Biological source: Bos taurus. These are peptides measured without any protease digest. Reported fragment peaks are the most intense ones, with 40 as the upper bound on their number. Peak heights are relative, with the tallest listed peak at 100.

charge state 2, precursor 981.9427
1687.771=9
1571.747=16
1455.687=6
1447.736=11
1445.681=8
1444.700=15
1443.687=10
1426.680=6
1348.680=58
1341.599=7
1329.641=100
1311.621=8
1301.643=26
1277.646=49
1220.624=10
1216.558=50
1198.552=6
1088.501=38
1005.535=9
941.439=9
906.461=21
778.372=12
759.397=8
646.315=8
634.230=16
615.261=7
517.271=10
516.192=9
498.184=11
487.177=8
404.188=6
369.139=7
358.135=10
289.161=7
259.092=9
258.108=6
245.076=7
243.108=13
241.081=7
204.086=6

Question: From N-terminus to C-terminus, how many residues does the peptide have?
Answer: It has 15 residues.

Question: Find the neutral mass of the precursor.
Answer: Applying (m/z − 1.00728) × 2 yields 1961.871 Da.

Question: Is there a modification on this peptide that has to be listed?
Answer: No.

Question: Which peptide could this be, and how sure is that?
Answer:
1. ESYELRYFQINQDEE (confidence 99%)

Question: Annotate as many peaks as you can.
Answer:
634.230 y_5+
1341.599 y_10+
778.372 b_6+
941.439 b_7+
1088.501 b_8+
1216.558 b_9+
1329.641 b_10+
1443.687 b_11+
1571.747 b_12+
259.092 y_2-H2O+
1198.552 b_9-H2O+
1311.621 b_10-H2O+
1301.643 a_10+
243.108 int NQ
245.076 int DE
358.135 int NQD
487.177 int NQDE
1444.700 b_11+ 13C

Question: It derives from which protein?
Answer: Large ribosomal subunit protein eL22 (RPL22, A0AAA9SFF8), residues 110 to 124.

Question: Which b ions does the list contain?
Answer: b6, b7, b8, b9, b10, b11 and b12.

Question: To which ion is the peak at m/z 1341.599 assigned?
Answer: The signal at m/z 1341.599 corresponds to y_10+, namely the last 10 residues (RYFQINQDEE), charge 1+.